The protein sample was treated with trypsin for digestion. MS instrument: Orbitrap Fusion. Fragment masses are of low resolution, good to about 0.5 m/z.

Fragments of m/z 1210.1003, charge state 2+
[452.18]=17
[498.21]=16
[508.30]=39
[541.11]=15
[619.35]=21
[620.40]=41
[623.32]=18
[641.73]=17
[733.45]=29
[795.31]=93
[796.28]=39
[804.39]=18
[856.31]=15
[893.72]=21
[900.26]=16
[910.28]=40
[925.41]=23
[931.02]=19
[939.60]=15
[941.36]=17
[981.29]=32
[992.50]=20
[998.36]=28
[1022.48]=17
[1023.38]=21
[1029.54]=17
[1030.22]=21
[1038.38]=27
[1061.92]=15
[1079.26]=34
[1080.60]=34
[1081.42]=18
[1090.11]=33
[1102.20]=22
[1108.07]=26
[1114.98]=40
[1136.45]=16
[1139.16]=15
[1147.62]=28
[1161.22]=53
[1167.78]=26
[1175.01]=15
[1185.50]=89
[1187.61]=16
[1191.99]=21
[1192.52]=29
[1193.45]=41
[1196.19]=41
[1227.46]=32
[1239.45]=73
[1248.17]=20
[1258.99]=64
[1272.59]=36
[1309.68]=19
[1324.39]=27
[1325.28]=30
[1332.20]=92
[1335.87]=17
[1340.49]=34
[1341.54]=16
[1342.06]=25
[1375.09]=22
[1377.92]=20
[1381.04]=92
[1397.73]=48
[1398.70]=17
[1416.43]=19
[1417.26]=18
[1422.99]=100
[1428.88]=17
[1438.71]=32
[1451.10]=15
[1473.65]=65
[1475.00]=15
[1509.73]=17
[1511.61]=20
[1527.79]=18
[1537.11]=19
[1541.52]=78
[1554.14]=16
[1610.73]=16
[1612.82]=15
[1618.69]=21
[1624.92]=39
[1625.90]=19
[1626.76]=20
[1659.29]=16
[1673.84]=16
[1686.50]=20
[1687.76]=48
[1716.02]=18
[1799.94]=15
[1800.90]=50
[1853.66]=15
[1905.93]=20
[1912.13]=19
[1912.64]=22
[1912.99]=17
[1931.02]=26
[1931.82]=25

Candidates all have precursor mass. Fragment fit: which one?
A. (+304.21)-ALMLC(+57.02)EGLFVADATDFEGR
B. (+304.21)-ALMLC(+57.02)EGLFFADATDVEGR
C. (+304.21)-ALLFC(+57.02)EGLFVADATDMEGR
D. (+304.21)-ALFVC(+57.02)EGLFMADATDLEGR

A
Totals of matched b and y ions: 24 for A, 15 for B, 4 for C and 5 for D.

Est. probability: 99%
Assigned peaks: 508.30 is y4, 541.11 is y10²⁺, 620.40 is b3, 623.32 is y5, 733.45 is b4, 795.31 is y7, 796.28 is y7+i, 893.72 is b5, 910.28 is y8, 981.29 is y9, 1022.48 is b6, 1080.60 is y10, 1081.42 is y10+i, 1192.52 is b8, 1227.46 is y11, 1340.49 is y12, 1341.54 is y12+i, 1397.73 is y13, 1398.70 is y13+i, 1438.71 is b10, 1509.73 is b11 or y14-NH3, 1624.92 is b12, 1625.90 is b12+i, 1799.94 is y16, 1912.13 is b15, 1931.02 is y17